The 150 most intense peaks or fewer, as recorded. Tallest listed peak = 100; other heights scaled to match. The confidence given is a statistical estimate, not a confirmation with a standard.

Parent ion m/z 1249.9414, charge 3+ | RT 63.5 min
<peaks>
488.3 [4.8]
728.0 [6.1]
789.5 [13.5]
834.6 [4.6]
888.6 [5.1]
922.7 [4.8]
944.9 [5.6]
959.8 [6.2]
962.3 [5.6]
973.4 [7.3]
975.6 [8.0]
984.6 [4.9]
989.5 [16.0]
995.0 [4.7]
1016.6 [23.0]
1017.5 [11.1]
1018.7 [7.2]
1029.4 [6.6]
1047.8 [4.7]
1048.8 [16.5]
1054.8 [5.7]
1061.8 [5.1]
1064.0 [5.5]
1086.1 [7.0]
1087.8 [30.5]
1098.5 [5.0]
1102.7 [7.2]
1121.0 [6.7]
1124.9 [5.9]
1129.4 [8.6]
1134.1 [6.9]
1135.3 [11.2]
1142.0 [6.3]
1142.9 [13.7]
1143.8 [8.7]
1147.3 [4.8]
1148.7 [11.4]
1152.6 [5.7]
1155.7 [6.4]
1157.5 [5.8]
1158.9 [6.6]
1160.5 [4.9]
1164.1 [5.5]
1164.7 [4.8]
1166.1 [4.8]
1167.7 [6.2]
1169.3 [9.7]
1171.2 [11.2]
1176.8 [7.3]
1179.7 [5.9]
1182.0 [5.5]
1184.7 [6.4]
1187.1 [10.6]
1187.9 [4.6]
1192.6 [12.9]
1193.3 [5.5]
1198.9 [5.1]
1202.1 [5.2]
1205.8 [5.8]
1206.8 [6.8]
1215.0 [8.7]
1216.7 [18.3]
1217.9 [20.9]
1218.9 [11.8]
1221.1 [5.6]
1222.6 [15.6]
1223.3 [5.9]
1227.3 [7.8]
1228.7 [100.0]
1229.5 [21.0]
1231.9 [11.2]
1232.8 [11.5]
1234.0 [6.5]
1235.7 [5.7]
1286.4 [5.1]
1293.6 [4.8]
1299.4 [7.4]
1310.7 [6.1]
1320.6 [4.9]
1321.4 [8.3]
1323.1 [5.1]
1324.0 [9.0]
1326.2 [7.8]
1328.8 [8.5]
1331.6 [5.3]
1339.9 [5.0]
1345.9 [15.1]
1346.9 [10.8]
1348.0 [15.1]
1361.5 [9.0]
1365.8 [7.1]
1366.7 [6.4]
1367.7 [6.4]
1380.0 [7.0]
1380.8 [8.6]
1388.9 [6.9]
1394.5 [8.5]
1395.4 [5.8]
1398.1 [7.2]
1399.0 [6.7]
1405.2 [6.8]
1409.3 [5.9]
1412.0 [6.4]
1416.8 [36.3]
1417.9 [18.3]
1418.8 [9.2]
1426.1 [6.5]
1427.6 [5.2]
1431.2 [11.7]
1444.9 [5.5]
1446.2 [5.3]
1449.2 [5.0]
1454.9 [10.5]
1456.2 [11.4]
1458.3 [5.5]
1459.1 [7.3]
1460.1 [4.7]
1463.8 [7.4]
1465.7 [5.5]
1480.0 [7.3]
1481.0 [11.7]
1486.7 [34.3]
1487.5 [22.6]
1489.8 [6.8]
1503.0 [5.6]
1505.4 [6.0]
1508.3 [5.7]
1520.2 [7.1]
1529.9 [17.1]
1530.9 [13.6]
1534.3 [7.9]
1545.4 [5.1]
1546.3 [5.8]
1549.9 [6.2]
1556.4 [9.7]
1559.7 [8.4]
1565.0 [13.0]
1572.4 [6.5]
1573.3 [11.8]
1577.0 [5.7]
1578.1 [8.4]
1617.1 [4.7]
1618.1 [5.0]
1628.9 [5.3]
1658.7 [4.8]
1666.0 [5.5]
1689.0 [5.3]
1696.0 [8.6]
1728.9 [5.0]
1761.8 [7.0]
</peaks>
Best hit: GMAEMQKGGVIM[+15.9949]DVINAEQ[+0.9840]AKIAEEAGAVAVMALER (prob. 0.65) / GMAEMQKGGVIM[+15.9949]DVIN[+0.9840]AEQAKIAEEAGAVAVMALER (prob. 0.20) / something else (prob. 0.15)
Measured neutral mass: 3746.802 Da
What each peak is (first sequence):
488.3 → y4
789.5 → y7
888.6 → y8
989.5 → b10
1016.6 → y10
1017.5 → y10 isotope
1087.8 → y11
1102.7 → b11
1216.7 → y12
1324.0 → y25++
1345.9 → y13
1346.9 → y13 isotope
1416.8 → y14
1417.9 → y14 isotope
1431.2 → b28++
1463.8 → b14
1486.7 → y29++
1529.9 → y15
1530.9 → y15 isotope
1556.4 → b31-H2O++
1577.0 → b15
1761.8 → b17

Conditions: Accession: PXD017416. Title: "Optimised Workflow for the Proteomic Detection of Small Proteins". The sample derives from Bacillus subtilis subsp. subtilis str. 168. The sample: strain: 168 trp+; material: cells (intracellular proteins); extract: Arg-C digest; method: LTQ Orbitrap Elite, CID. The experiment used CID for fragmentation. Fragment masses are of low resolution, good to about 0.5 m/z.